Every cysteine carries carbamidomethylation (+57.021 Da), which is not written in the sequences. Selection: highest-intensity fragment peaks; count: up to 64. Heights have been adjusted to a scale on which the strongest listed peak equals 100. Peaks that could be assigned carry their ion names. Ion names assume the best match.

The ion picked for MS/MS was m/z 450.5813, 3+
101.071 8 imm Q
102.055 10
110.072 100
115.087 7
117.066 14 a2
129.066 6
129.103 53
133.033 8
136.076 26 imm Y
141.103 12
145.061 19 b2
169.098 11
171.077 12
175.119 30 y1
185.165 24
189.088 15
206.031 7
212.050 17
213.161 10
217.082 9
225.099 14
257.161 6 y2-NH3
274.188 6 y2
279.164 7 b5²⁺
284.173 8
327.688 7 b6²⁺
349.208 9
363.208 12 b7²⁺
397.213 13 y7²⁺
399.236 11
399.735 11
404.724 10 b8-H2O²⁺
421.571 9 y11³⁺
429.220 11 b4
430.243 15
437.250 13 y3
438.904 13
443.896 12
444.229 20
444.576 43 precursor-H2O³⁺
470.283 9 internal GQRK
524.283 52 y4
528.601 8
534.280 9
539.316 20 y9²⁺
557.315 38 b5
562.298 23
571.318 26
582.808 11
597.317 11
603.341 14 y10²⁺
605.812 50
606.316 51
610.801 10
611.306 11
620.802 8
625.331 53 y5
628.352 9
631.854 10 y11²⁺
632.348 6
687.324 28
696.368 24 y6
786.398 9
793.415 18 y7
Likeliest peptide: SGQRKPATSYVR (99%)
Modified residues: none; Chemical formula: C57H96N20O18; Precursor error: +0.7 ppm; Share of listed intensity explained: 41%; Bonds covered: 11 of 11; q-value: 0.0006; Protein match: Large ribosomal subunit protein eL28 (RPL28, P46779); Position in protein: 68-79; Species: Homo sapiens; Measured neutral mass: 1348.722 Da

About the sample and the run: Sample from Homo sapiens. Sample details: treatment: anti-DDX4 immunoprecipitation; extract: immunoprecipitate. Protease used: trypsin. MS/MS on LTQ Orbitrap Elite, fragmentation by HCD.